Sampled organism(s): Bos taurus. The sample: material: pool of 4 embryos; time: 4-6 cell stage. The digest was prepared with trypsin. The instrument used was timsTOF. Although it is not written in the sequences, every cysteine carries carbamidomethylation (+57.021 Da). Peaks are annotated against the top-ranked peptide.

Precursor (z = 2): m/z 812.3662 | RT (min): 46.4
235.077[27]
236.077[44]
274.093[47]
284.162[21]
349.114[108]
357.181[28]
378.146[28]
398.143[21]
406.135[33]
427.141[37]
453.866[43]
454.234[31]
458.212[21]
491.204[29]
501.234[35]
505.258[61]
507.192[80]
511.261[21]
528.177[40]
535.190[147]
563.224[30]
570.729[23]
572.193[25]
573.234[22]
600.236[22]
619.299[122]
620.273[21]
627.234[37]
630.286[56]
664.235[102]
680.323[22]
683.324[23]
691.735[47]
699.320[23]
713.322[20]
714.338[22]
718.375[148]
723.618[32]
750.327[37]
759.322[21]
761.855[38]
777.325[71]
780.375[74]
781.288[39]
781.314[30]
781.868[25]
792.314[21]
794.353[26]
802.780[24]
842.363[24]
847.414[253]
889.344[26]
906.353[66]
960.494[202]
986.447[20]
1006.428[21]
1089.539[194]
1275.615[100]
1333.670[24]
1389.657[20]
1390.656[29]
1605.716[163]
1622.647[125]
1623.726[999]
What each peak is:
y5 505.258
y6 619.299
y7 718.375
y8 847.414
y9 960.494
y10 1089.539
y11 1275.615
y13 1389.657
b2 235.077
b4 349.114
b5 535.190
b6 664.235
b7 777.325
b8 906.353
b6-CH4SO 600.236
b7-CH4SO 713.322
b7-H2O 759.322
b8-CH4SO 842.363
p 1623.726
y13 13C 1390.656
Ranked matches:
1) M(ox)SGGWELEVNGTEAK (prob. 0.99)
Modified residues: oxidation on M1; Calculated mass: 1622.7246 Da; Error: -4.2 ppm; Share of listed intensity explained: 63%; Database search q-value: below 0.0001; Measured neutral mass: 1622.718 Da; Residues whose order the peaks leave open: M1-S2, G11-K15